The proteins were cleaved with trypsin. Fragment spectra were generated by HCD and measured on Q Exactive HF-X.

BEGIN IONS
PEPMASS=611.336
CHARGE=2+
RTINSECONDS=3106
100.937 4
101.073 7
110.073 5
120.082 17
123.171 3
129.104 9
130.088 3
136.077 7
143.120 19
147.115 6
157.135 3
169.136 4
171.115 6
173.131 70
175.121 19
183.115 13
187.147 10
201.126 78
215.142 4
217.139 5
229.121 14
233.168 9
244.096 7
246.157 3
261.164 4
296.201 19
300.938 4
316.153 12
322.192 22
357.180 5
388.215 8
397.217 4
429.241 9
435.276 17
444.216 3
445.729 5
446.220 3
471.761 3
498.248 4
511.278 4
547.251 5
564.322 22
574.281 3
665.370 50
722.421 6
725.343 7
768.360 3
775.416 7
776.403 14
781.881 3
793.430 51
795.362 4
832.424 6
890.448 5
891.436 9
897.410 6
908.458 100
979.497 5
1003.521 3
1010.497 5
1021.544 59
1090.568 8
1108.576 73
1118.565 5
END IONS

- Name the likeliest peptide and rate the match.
  ISLDQTEIFR [99%]

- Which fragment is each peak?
  101.073 immonium Q; 120.082 immonium F; 173.131 a2; 175.121 y1; 183.115 b2-H2O; 201.126 b2; 229.121 int. LD; 233.168 int. IF-CO; 244.096 int. DQ; 261.164 int. IF; 296.201 b3-H2O; 316.153 int. SLD; 322.192 y2; 357.180 int. LDQ; 388.215 y6-H2O^2; 397.217 y6^2; 429.241 b4; 435.276 y3; 444.216 int. SLDQ; 445.729 y7-H2O^2; 446.220 y7-NH3^2; 511.278 y8^2; 564.322 y4; 665.370 y5; 775.416 y6-H2O; 776.403 y6-NH3; 793.430 y6; 890.448 y7-H2O; 891.436 y7-NH3; 908.458 y7; 1021.544 y8; 1090.568 y9-H2O; 1108.576 y9

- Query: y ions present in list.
  y1, y2, y3, y4, y5, y6, y7, y8 and y9.